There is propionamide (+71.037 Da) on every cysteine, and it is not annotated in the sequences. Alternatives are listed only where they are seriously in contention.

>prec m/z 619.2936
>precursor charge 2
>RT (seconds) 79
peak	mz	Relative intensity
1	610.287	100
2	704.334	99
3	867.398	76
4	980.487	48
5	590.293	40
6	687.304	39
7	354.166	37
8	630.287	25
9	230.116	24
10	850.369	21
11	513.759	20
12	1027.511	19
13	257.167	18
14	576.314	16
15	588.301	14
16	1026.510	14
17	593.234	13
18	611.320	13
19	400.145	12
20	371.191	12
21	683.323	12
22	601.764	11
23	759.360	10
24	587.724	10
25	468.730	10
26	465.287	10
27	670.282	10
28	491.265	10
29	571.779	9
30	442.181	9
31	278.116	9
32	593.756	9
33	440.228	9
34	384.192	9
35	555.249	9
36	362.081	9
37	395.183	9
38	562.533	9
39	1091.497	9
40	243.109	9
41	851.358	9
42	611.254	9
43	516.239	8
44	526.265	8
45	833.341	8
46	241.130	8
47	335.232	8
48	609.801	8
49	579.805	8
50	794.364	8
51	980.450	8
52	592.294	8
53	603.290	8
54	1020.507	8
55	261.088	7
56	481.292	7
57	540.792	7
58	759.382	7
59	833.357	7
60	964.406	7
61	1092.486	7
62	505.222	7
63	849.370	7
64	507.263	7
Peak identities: 590.293 y5 | 704.334 y6 +N | 867.398 y7 +Y | 980.487 y8 +I | 371.191 b3 +QEI | 849.370 b7 | 687.304 y6-NH3 | 850.369 y7-NH3 | 1091.497 y9-H2O | 1092.486 y9-NH3 | 354.166 b3-NH3 | 516.239 b4-H2O | 630.287 b5-H2O | 230.116 a2 | 610.287 prec-H2O++ | 243.109 int(NQ) | 278.116 int(YN)
Plausible peptides:
1. QEIYNSNNQK (0.99)
Modifications: none | Elemental formula: C51H80N16O20 | Calculated monoisotopic mass: 1236.5735 Da | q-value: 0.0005 | Protein: Fibrinogen gamma chain (FGG, P02679) | Location: 137-146 | Organism: Homo sapiens | Residues the ladder does not order: Q1-E2, S6-N7, N8-K10

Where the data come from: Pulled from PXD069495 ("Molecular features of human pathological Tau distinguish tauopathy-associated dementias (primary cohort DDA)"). Origin (species): Homo sapiens. Cortex homogenised, sarkosyl-insoluble fraction isolated by ultracentrifugation, FASP trypsin digestion with acrylamide alkylation, C18 desalting; nanoElute C18 90 min gradient on timsTOF Pro in DDA-PASEF mode. Conditions of this sample: material: cerebral cortex; clinical group: Alzheimer disease; extract: sarkosyl-insoluble fraction. The digestion used trypsin. Acquisition instrument: timsTOF Pro.